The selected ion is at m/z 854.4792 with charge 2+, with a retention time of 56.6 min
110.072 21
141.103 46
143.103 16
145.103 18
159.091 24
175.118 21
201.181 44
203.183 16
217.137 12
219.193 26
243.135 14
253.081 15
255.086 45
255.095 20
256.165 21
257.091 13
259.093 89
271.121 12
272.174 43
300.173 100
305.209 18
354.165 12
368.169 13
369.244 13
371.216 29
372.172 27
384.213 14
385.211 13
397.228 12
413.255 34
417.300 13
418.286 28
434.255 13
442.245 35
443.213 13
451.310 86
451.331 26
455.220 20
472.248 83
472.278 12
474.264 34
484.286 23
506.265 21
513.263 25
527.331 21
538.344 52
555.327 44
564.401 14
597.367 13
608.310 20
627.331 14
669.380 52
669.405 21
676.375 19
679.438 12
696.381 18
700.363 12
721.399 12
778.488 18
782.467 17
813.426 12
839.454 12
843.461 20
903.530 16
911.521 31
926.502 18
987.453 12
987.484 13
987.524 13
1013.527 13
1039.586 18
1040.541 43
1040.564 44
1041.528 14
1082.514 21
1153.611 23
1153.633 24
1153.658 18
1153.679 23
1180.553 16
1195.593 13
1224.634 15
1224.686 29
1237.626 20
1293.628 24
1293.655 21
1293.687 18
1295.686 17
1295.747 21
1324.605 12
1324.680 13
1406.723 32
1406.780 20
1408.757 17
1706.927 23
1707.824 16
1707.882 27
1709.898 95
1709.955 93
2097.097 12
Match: IWLAAIEELMSK(+304.21)
Probability: 0.99
Chemical formula: C72[13C]7H130N17[15N]O21S
Mass error: -8.5 ppm
Matched intensity: 29%
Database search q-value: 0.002
Observed mass: 1706.944 Da
Peak identities:
| m/z | ion |
|---|---|
| 451.310 | y1 |
| 538.344 | y2 |
| 669.380 | y3 |
| 782.467 | y4 |
| 911.521 | y5 |
| 1040.564 | y6 |
| 1153.633 | y7 |
| 1224.686 | y8 |
| 300.173 | b2 |
| 413.255 | b3 |
| 484.286 | b4 |
| 555.327 | b5 |
| 926.502 | b8 |
| 1039.586 | b9 |
| 696.381 | y10-NH3^2 |
| 272.174 | a2 |
| 527.331 | a5 |
| 256.165 | int. LAA |
| 442.245 | int. WLAA |
| 443.213 | int. AIEE |
| 159.091 | immonium W |

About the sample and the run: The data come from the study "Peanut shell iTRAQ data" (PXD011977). Source species: Arachis hypogaea. Protein digestion was performed with trypsin. Spectra were acquired on TripleTOF 5600.